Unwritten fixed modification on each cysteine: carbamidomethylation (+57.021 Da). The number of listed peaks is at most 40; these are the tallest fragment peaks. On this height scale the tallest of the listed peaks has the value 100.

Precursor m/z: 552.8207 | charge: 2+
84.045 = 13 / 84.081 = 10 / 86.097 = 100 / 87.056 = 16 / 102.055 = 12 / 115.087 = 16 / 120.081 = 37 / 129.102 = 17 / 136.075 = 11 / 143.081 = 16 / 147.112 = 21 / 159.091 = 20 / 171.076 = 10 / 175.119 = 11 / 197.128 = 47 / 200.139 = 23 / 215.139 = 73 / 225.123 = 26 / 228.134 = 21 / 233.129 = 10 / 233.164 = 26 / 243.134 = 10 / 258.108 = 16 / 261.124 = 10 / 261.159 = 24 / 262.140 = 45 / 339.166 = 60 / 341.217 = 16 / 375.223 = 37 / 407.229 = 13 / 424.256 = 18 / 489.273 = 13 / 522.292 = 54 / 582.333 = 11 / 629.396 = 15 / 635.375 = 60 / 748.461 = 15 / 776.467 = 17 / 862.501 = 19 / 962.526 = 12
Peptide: ELNILFLN[+0.9840]K (99%)
Modifications: deamidation on N8 | Error: +3.8 ppm | Matched intensity: 75% | Bonds covered: 7 of 8 | Organism: Mus musculus
Assignments: 84.05 imm. E-H2O; 84.08 imm. K-NH3; 86.10 imm. L/I; 87.06 imm. N; 102.06 a1; 120.08 imm. F; 129.10 y1-H2O; 147.11 y1; 200.14 int LN-CO; 215.14 a2; 225.12 b2-H2O; 228.13 int LN; 233.16 int LF-CO; 243.13 b2; 261.16 int LF; 262.14 y2; 339.17 b3-H2O; 341.22 int LNI; 375.22 y3; 489.27 int LFLN[+0.9840]; 522.29 y4; 635.38 y5; 748.46 y6; 862.50 y7

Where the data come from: This sample is of Mus musculus origin. The sample: genotype: wild type. The proteins had been digested by trypsin. Instrument = Q Exactive Plus; fragmentation = HCD.